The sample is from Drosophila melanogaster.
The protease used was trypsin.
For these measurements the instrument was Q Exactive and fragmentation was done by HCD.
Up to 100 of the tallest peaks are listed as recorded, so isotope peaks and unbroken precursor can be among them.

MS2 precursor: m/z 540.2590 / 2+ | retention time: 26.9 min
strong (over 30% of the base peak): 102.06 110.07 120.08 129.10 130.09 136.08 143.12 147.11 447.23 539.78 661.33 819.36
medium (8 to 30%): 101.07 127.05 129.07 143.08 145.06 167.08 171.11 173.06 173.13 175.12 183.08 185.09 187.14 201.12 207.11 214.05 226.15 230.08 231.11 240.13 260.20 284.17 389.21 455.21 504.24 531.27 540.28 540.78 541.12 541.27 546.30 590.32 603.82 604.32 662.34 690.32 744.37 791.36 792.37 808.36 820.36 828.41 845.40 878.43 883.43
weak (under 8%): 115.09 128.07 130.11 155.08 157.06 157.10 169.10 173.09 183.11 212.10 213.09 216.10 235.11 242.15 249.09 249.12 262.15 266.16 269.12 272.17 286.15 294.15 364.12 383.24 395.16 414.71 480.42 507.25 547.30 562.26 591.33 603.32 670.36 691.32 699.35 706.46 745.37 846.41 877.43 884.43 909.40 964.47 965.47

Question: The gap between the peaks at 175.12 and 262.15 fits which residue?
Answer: Gap of 87.03 observed, consistent with residue mass 87.03 for serine (S).

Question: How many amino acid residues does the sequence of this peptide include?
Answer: A total of 10 residues.

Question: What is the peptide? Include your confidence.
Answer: GITM[Oxidation]DVGQSR
Assignment confidence: near certain
Not ruled out: n/a

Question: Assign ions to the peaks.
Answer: 101.07 (imm(Q)) | 143.12 (a2) | 171.11 (b2) | 175.12 (y1) | 262.15 (y2) | 447.23 (y4) | 455.21 (y8++) | 546.30 (y5) | 661.33 (y6) | 690.32 (b7) | 691.32 (b7 isotope) | 744.37 (y7-CH4SO) | 745.37 (y7-CH4SO isotope) | 808.36 (y7) | 909.40 (y8)

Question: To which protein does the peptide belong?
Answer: Protein HBS1 (HBS1, Q9W074), residues 310 to 319.

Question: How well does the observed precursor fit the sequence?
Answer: The m/z should be 540.2611 in theory, so the error is -3.9 ppm.